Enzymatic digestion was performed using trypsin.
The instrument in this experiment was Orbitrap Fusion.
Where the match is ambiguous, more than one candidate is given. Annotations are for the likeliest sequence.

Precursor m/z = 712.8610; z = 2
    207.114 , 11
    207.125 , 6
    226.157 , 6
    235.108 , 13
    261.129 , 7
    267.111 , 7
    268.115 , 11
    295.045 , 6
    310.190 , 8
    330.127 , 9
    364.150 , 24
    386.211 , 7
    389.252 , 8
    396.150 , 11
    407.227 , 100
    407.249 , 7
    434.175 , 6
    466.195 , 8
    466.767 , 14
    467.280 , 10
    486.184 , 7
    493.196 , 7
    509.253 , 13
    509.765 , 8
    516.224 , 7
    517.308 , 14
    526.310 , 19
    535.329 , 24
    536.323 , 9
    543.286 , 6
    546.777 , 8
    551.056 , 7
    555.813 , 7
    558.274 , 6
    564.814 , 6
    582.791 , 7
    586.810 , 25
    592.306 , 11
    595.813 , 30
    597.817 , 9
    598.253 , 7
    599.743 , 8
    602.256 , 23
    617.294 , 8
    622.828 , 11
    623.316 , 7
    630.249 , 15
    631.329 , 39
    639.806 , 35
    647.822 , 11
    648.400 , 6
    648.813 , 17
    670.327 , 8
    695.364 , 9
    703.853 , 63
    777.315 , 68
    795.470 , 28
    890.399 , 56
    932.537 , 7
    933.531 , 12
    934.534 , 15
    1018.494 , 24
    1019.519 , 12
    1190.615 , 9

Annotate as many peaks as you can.
407.227 y3 | 535.329 y4 | 648.400 y5 | 795.470 y6 | 932.537 y7 | 466.767 y7^2+ | 1190.615 y9 | 595.813 y9^2+ | 631.329 y10^2+ | 235.108 b2 | 364.150 b3 | 493.196 b4 | 630.249 b5 | 777.315 b6 | 890.399 b7 | 1018.494 b8 | 558.274 b9^2+ | 639.806 b10^2+ | 517.308 y4-H2O | 586.810 y9-H2O^2+ | 207.114 a2 | 602.256 a5 | 703.853 prec-H2O^2+ | 330.127 int. AEE | 389.252 int. FIK | 396.150 int. EEH | 526.310 int. HFIK

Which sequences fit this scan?
YAEEHFIKPYK (99%)